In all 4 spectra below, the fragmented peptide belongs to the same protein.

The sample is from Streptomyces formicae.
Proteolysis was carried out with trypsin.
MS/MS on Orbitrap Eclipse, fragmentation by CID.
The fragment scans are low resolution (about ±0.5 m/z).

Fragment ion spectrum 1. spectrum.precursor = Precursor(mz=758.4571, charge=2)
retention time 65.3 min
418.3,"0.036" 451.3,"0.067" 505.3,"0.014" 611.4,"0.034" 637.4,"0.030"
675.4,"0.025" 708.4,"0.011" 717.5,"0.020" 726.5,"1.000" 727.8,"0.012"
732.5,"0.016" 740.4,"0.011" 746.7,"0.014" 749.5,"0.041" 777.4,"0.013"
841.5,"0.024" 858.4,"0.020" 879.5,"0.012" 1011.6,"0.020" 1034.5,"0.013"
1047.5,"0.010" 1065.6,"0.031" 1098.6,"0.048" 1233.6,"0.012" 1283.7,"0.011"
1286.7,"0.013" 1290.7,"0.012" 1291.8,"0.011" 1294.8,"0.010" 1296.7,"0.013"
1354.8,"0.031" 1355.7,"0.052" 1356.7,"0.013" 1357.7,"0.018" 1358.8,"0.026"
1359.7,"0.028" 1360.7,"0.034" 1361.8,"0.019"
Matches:
1. (tmtpro)-LSGLGM(ox)SVK(tmtpro): 0.99
Annotation: {"451.3": "y1", "637.4": "y3", "841.5": "y5", "1098.6": "y8", "418.3": "b1", "675.4": "b4", "879.5": "b6", "1065.6": "b8", "749.5": "parent-H2O²⁺"}

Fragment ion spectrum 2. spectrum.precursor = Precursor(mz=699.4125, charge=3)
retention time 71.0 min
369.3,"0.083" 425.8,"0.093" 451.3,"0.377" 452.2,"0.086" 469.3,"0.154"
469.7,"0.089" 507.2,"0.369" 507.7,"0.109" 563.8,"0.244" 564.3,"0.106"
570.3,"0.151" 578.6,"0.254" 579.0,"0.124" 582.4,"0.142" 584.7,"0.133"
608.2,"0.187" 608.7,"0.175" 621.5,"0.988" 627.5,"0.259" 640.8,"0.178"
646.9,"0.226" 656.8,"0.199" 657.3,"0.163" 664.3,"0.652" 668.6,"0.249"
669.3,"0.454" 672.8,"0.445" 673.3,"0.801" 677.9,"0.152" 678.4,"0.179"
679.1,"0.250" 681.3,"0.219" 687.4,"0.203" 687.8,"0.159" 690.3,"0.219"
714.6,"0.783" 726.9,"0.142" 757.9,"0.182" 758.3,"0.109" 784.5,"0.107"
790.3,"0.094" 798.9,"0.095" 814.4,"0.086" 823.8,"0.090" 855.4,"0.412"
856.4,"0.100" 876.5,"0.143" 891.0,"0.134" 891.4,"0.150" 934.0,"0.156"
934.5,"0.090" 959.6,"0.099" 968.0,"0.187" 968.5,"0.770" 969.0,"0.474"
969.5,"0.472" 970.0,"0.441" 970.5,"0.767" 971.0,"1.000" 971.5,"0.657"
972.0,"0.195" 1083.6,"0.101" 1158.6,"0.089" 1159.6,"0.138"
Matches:
1. (tmtpro)-K(tmtpro)LYIDADSMK(tmtpro): 0.99
Annotation: {"451.3": "y1", "582.4": "y2", "669.3": "y3", "784.5": "y4", "855.4": "y5", "970.5": "y6", "1083.6": "y7", "369.3": "b1²⁺", "425.8": "b2²⁺", "507.2": "b3²⁺", "563.8": "b4²⁺", "621.5": "b5²⁺", "714.6": "b7²⁺", "757.9": "b8²⁺", "814.4": "b9-H2O²⁺", "452.2": "y1+i", "856.4": "y5+i"}

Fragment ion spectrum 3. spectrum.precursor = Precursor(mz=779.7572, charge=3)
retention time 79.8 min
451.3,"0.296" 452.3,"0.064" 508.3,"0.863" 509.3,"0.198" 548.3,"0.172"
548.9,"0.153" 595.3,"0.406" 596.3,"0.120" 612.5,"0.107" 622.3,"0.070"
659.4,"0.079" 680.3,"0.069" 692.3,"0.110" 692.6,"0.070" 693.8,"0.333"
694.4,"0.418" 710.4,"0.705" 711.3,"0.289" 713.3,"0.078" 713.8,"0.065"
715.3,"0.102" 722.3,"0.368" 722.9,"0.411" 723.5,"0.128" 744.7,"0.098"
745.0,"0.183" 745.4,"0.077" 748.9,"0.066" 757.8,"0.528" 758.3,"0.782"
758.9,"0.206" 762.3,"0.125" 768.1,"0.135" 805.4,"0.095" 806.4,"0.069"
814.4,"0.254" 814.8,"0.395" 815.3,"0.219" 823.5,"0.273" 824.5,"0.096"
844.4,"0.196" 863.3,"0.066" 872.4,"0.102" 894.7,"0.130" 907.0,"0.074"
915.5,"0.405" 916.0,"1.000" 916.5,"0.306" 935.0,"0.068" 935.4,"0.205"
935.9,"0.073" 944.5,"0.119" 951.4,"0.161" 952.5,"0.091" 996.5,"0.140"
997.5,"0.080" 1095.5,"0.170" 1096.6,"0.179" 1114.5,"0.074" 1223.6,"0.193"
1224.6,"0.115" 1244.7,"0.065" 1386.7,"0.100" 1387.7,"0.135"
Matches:
1. (tmtpro)-TLDGTGFVQYGALDSGK(tmtpro): 0.99
Annotation: {"451.3": "y1", "508.3": "y2", "595.3": "y3", "710.4": "y4", "823.5": "y5", "951.4": "y7", "1114.5": "y8", "745.0": "y11²⁺", "996.5": "b7", "1095.5": "b8", "548.3": "b8²⁺", "1223.6": "b9", "612.5": "b9²⁺", "1386.7": "b10", "693.8": "b10²⁺", "722.3": "b11²⁺", "758.3": "b12²⁺", "814.8": "b13²⁺", "872.4": "b14²⁺", "915.5": "b15²⁺", "944.5": "b16²⁺", "692.3": "y4-H2O", "1096.6": "y8-H2O", "713.3": "b11-H2O²⁺", "748.9": "b12-H2O²⁺", "935.0": "b16-H2O²⁺", "805.4": "y5-H2O or b13-H2O²⁺", "452.3": "y1+i", "509.3": "y2+i", "596.3": "y3+i", "711.3": "y4+i", "824.5": "y5+i", "952.5": "y7+i", "997.5": "b7+i", "1224.6": "b9+i"}

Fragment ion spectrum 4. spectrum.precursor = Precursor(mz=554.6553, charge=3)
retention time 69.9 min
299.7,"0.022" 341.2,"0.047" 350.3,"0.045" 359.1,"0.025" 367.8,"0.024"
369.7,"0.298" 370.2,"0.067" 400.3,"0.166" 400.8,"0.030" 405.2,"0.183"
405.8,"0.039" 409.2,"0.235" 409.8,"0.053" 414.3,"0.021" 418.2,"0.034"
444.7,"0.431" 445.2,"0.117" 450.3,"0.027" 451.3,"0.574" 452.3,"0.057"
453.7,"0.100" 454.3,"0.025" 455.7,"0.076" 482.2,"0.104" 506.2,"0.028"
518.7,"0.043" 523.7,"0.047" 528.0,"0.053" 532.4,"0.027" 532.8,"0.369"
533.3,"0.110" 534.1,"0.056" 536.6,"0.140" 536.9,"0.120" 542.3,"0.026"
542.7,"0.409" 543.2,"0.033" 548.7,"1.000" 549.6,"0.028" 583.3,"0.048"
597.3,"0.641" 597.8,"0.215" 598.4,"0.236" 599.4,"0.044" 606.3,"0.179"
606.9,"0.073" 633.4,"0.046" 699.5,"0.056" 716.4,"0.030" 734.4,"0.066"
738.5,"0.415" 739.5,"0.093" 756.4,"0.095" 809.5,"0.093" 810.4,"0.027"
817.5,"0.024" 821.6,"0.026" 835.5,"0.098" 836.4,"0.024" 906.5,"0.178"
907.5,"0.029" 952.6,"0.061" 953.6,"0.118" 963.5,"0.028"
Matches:
1. (tmtpro)-AWATTAGTFK(tmtpro): 0.99
Annotation: {"451.3": "y1", "598.4": "y2", "699.5": "y3", "350.3": "y3²⁺", "756.4": "y4", "414.3": "y5²⁺", "633.4": "b3", "734.4": "b4", "835.5": "b5", "906.5": "b6", "453.7": "b6²⁺", "963.5": "b7", "482.2": "b7²⁺", "532.8": "b8²⁺", "606.3": "b9²⁺", "405.2": "y5-H2O²⁺", "716.4": "b4-H2O", "409.2": "b5-H2O²⁺", "444.7": "b6-H2O²⁺", "597.3": "b9-H2O²⁺", "548.7": "parent-H2O³⁺", "452.3": "y1+i", "599.4": "y2+i", "836.4": "b5+i", "907.5": "b6+i"}

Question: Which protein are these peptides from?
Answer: Cholesterol esterase (KY5_5546, A0A291QGF0).

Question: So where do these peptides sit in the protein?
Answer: TLDGTGFVQYGALDSGK (54-70), KLYIDADSMK (121-130), AWATTAGTFK (181-190), LSGLGMSVK (191-199).

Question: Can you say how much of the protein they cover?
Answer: The sequence coverage is 46 of 206 residues, equal to 22%.